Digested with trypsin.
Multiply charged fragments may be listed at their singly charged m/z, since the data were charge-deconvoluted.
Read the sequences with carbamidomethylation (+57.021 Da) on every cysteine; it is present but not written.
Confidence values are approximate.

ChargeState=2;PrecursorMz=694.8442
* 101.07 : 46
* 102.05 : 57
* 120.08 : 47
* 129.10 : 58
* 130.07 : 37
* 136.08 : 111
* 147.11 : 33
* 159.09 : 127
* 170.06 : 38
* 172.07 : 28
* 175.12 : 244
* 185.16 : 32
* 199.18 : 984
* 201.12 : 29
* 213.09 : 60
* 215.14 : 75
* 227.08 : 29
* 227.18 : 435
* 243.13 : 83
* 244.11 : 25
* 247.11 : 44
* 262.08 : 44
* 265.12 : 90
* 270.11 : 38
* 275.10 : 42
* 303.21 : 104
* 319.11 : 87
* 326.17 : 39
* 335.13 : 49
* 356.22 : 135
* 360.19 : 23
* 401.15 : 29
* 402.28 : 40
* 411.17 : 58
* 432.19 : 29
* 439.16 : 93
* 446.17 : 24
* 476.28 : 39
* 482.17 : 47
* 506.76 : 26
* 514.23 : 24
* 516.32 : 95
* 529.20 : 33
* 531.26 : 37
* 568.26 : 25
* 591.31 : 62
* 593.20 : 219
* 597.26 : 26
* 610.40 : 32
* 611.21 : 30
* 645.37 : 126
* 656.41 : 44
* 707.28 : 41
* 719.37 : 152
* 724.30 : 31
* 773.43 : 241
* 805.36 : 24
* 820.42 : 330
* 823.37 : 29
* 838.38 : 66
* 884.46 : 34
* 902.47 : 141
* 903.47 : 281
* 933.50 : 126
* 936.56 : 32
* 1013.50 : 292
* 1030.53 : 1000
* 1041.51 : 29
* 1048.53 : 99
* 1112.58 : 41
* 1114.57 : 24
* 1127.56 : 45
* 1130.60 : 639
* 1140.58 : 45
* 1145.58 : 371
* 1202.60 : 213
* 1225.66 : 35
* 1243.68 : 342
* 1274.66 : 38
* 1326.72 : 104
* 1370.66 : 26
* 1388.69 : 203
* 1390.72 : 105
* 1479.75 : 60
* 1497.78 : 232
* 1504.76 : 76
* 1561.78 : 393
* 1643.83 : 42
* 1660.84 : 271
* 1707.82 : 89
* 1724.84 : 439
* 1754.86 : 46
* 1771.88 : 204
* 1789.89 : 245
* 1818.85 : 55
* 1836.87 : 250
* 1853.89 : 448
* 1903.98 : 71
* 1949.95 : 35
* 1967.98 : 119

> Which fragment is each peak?
immonium Q = 101.07 | immonium W = 159.09 | y1 = 175.12 | b2 = 244.11 | internal GPD = 270.11 | internal PDL = 326.17 | y4 = 476.28 | y5 = 591.31 | y6 = 719.37 | y7 = 820.42 | y8 = 933.50 | y9 = 1048.53 | y10-H2O = 1127.56 | y10 = 1145.58 | y11 = 1202.60

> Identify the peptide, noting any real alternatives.
WGPDLTQDTTVR (confidence 99%)

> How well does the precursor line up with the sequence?
Theoretical m/z 694.8439; mass error +0.5 ppm.

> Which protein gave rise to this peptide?
Uncharacterized protein (LOC104246829, A0A1U7YP63, Nicotiana sylvestris), residues 76 to 87.

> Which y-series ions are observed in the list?
y1, y4, y5, y6, y7, y8, y9, y10 and y11.

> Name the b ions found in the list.
b2.